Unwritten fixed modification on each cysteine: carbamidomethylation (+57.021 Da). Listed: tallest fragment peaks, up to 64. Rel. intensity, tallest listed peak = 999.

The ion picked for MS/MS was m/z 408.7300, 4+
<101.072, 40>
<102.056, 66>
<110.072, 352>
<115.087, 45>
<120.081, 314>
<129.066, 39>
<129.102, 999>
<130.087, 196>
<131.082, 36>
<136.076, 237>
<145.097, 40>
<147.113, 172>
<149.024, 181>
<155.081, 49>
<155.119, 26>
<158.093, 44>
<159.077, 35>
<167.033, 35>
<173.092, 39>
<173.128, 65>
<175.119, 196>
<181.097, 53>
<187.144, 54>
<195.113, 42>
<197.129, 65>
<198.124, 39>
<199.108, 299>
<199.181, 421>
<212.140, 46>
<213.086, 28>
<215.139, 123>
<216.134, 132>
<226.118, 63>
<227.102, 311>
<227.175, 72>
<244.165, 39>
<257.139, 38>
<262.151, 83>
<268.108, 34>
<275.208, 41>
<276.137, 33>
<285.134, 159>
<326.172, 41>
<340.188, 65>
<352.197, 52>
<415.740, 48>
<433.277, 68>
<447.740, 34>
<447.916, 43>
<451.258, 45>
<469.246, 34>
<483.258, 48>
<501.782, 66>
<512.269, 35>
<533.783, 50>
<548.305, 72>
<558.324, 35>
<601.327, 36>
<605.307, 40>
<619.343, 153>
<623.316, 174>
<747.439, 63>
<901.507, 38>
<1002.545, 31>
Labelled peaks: 129.10 [y1-H2O], 199.18 [a2], 130.09 [y1-NH3], 147.11 [y1], 619.34 [y6], 548.31 [y5], 227.18 [b2], 433.28 [y4], 501.78 [y10-CH4SO++], 102.06 [imm(E)], 340.19 [IPE internal], 747.44 [y7], 533.78 [y10++], 483.26 [y9++], 415.74 [y8-CH4SO++], 451.26 [y9-CH4SO++], 275.21 [y2], 145.10 [y4+++], 901.51 [y9-CH4SO], 601.33 [y6-H2O], 512.27 [PEITA internal], 469.25 [y13+++], 447.74 [y8++]
Rank 1: IIPEITAM[+15.9949]KADASKK (very strong)
Mods: oxidation on M8 | Molecular formula: C71H126N18O23S | Protein match: DNA topoisomerase 2-beta (TOP2B, Q02880) | Species: Homo sapiens | Neutral mass: 1630.891 Da | Order taken from the database: P3-I5, A12-S13

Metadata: organism=Homo sapiens. Sample conditions: strain: primary human umbilical vein endothelial cells (HUVEC); material: cells; extract: nuclear protein fraction; treatment: untreated control; method: Q Exactive, data-dependent label-free. Protein cleavage by trypsin. The data were collected using HCD fragmentation.